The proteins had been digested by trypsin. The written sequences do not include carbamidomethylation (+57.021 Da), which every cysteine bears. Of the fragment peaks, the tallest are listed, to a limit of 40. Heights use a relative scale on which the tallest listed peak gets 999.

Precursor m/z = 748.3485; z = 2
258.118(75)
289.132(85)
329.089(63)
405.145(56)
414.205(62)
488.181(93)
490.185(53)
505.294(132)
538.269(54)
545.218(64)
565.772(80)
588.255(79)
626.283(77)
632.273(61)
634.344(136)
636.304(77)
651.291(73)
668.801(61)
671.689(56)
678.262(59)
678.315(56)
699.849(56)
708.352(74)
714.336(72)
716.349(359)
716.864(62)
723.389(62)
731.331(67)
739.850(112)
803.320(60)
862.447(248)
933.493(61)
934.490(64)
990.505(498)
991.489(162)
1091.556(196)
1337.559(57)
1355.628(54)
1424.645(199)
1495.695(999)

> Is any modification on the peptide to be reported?
Yes; oxidation on M4.

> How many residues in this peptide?
Number of residues: 14.

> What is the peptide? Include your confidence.
1) AADM(ox)TGADIEAMKR 0.99

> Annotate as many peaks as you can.
- precursor, 1495.695
- y9, 990.505
- precursor-CH4SO++, 716.349
- y7, 862.447
- y13, 1424.645
- y10, 1091.556
- y5, 634.344
- y4, 505.294
- b5-H2O, 488.181
- y8 13C, 934.490
- y12-NH3++, 668.801
- y8, 933.493
- b4, 405.145

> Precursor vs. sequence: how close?
With a calculated m/z of 748.3476, the error comes to +1.2 ppm.

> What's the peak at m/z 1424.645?
The peak at m/z 1424.645 belongs to y13, i.e. the last 13 residues (ADMTGADIEAMKR), charge 1+.

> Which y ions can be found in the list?
y4, y5, y7, y8, y9, y10 and y13.

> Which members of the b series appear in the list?
b4.